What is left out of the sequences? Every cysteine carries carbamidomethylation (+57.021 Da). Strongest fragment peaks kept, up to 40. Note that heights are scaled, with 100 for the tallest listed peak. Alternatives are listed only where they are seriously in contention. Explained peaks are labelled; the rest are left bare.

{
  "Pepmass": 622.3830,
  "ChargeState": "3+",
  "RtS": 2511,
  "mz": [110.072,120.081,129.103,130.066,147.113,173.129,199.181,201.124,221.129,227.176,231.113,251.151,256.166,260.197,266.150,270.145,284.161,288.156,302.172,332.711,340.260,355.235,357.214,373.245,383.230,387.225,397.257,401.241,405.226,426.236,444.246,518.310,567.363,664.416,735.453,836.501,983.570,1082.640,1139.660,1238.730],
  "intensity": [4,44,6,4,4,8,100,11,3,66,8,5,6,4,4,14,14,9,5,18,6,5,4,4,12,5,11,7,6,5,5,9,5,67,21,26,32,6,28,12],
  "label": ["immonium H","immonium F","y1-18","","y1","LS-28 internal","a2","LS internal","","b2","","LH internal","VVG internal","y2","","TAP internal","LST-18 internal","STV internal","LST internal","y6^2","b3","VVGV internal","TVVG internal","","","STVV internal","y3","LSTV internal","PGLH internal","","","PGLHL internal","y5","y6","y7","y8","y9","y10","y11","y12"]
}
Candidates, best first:
#1 LLLSTVVGVFTAPGLHLK | very high, 99%
Mods: none | Elemental formula: C89H149N21O22 | Error: +4.6 ppm | Bond coverage: 13 of 17 | Source protein: Angiotensinogen (AGT, P01019) | Position in protein: 194-211 | Protein's organism: Homo sapiens | Stretches of unproven order: S4-V6, G14-L15

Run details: This sample is of Homo sapiens origin. The fragmentation method was HCD.